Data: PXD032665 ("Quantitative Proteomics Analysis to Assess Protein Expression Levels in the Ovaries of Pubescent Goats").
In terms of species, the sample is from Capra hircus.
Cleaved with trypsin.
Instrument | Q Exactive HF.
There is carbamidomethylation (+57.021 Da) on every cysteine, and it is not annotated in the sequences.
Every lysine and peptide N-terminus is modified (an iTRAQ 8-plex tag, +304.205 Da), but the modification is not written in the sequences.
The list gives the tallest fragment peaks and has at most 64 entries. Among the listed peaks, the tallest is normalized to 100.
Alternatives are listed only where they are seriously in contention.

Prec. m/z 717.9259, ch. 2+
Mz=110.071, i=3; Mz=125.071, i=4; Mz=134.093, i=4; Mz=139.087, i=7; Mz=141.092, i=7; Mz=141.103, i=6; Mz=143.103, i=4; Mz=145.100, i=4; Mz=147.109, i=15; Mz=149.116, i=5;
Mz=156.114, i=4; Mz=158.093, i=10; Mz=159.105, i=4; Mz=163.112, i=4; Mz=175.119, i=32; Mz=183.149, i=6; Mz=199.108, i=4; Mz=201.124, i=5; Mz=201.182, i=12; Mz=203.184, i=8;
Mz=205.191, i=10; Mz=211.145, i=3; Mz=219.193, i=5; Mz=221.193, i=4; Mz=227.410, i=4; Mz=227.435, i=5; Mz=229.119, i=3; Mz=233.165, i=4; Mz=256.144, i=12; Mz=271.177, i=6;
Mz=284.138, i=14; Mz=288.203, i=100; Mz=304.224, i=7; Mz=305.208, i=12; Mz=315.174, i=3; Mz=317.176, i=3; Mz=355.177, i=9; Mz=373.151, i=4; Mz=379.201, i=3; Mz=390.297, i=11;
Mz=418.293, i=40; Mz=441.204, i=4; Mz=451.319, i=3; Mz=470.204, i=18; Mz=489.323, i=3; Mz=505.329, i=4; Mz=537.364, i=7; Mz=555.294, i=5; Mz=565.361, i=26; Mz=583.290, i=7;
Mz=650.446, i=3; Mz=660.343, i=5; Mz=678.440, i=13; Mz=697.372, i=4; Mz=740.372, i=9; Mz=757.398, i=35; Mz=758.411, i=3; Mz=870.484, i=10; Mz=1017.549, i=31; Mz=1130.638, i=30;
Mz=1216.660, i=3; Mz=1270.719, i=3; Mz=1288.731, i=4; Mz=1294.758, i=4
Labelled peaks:
* 175.119 = y1
* 288.203 = y2
* 660.343 = y5
* 757.398 = y6
* 379.201 = y6^2
* 870.484 = y7
* 1017.549 = y8
* 418.293 = b1
* 565.361 = b2
* 678.440 = b3
* 158.093 = y1-NH3
* 271.177 = y2-NH3
* 740.372 = y6-NH3
* 390.297 = a1
* 537.364 = a2
* 650.446 = a3
* 183.149 = internal LP-CO
* 201.124 = internal DL-CO
* 211.145 = internal LP
* 229.119 = internal DL
* 256.144 = internal PW-CO
* 284.138 = internal PW
* 355.177 = internal PWA
* 373.151 = internal WAD
* 470.204 = internal PWAD
Proposed sequence: IFLPWADLR (high)
Mods: only the fixed ones
Formula: C63[13C]7H107N16[15N]O15
Error: +2.4 ppm
Share of listed intensity explained: 64%
Bonds covered: 6 of 8
Protein match: Serpin family A member 10 (SERPINA10, A0A8C2R108)
Protein positions: 367-375
Residues whose order the peaks leave open: W5-D7